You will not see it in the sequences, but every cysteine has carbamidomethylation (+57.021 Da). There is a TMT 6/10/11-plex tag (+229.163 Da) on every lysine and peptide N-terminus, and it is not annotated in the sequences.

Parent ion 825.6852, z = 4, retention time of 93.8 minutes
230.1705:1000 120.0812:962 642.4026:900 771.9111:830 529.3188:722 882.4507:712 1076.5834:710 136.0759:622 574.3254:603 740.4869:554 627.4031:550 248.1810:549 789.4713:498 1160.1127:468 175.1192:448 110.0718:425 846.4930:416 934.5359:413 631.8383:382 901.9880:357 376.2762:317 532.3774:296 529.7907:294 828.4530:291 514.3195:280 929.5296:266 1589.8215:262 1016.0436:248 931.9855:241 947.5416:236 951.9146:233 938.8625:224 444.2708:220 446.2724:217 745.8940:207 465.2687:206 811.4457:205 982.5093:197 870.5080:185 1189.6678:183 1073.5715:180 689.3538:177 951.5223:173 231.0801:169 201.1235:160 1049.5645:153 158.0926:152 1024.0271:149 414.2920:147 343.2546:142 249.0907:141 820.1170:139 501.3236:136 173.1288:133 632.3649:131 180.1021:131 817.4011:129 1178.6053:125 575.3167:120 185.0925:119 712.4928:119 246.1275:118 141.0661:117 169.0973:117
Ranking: {"LADLFGTELM[Oxidation]TVICLDDYHSLDRK": 0.99}
Mods: oxidation on M10 | Molecular formula: C140[13C]8H237N33[15N]2O45S2 | Residues the ladder does not order: I13-C14, Y18-D22
Interpreted peaks: 230.1705 [whole tag]; 120.0812 [immonium F]; 642.4026 [b4]; 529.3188 [b3]; 882.4507 [y12 2+]; 1076.5834 [b8]; 136.0759 [immonium Y]; 574.3254 [y7 2+]; 789.4713 [b5]; 110.0718 [immonium H]; 846.4930 [b6]; 631.8383 [y8 2+]; 376.2762 [y1]; 532.3774 [y2]; 929.5296 [b7-H2O]; 931.9855 [y13 2+]; 947.5416 [b7]; 745.8940 [y10 2+]; 982.5093 [y14 2+]; 1189.6678 [b9]; 689.3538 [y9 2+]; 231.0801 [internal M[Oxidation]T-H2O]; 201.1235 [internal TV]; 414.2920 [b2]; 343.2546 [b1]; 249.0907 [internal M[Oxidation]T]; 501.3236 [a3]; 173.1288 [internal TV-CO]; 817.4011 [y11-NH3 2+]
Probable co-eluting peptide: TGLMVRPSNLEDIFVELTGR (3+, m/z 826.12): 175.1192 [y1]; 446.2724 [y4]; 575.3167 [y5]; 632.3649 [b4]; 934.5359 [y8]; 1049.5645 [y9]; 1178.6053 [y10]; 1589.8215 [y14]

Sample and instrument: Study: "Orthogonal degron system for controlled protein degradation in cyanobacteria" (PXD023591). Sampled organism(s): Synechococcus elongatus PCC 7942 = FACHB-805. Experimental condition: strain: PCC 7942; method: TMT labelling, nanoLC-MS/MS Q Exactive HF-X, HCD DDA; mixed conditions: uninduced, 2 h induced, 4 h induced degron system (3 replicates each). The protease here was trypsin.